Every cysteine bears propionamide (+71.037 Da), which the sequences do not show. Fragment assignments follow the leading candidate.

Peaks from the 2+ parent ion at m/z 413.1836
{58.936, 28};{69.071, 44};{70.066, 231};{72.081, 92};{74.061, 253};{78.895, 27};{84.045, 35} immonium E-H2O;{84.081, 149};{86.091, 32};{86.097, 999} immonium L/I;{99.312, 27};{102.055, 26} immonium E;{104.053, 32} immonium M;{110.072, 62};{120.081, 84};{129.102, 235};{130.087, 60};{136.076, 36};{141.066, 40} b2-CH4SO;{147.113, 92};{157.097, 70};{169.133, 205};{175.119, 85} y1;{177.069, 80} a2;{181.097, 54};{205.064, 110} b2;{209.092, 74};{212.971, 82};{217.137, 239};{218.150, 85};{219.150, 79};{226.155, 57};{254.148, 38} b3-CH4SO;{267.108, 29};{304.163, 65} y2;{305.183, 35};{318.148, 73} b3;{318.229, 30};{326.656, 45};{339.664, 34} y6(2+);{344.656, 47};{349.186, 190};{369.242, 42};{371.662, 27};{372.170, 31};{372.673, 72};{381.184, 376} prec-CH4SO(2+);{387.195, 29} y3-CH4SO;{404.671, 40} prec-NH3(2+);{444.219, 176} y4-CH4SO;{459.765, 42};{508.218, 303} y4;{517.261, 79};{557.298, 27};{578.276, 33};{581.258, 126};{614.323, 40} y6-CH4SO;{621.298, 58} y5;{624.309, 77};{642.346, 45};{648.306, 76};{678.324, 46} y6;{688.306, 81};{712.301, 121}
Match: M(+15.99)GLGM(+15.99)ER (confidence 99%)
Molecular formula: C31H56N10O12S2 | Monoisotopic mass: 824.3521 Da | Precursor mass error: +0.7 ppm | Explained intensity: 42% | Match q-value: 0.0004 | Order not shown by the fragments: G4-M5

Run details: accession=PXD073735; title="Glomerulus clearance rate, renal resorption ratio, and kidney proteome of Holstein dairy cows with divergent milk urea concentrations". The sample material stems from Bos taurus. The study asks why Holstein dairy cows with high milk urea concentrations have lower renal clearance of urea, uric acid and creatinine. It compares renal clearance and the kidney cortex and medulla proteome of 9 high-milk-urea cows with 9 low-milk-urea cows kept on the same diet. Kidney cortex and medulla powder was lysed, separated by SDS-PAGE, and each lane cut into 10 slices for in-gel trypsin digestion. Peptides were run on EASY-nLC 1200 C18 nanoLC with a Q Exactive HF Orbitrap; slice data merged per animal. The digestion used trypsin. Acquired on Q Exactive HF.